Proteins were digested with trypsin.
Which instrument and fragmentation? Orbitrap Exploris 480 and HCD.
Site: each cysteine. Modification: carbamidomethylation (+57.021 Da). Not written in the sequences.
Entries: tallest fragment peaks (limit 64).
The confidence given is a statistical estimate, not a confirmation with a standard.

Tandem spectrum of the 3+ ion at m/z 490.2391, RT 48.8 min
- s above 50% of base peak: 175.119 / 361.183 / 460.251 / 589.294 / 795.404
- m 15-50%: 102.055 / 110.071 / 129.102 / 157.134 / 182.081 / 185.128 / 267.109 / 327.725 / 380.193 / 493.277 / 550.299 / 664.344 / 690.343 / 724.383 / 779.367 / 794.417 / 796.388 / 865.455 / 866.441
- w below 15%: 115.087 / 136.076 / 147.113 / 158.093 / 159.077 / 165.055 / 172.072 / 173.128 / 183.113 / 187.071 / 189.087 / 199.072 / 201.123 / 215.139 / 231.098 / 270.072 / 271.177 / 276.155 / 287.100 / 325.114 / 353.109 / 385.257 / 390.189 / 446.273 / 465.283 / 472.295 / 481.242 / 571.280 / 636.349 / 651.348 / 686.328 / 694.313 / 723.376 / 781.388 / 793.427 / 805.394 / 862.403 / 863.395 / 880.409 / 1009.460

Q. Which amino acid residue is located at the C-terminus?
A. Arginine (R).

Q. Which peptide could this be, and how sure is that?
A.
* HELIGNDTEVGER - 0.99

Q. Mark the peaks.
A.
102.055 → immonium E
110.071 → immonium H
158.093 → y1-NH3+
159.077 → internal GE-CO
172.072 → internal GN
175.119 → y1+
187.071 → internal GE
231.098 → internal TE
267.109 → b2+
287.100 → internal GND
361.183 → y3+
380.193 → b3+
390.189 → b7++
460.251 → y4+
465.283 → a4+
493.277 → b4+
550.299 → b5+
571.280 → y5-H2O+
589.294 → y5+
664.344 → b6+
690.343 → y6+
779.367 → b7+
862.403 → b8-H2O+
863.395 → b8-NH3+
880.409 → b8+
1009.460 → b9+
Probable second peptide in the scan: IAASGQLYR (2+), giving b2+ 185.128, y5+ 636.349, y6+ 723.376, y7+ 794.417, y8+ 865.455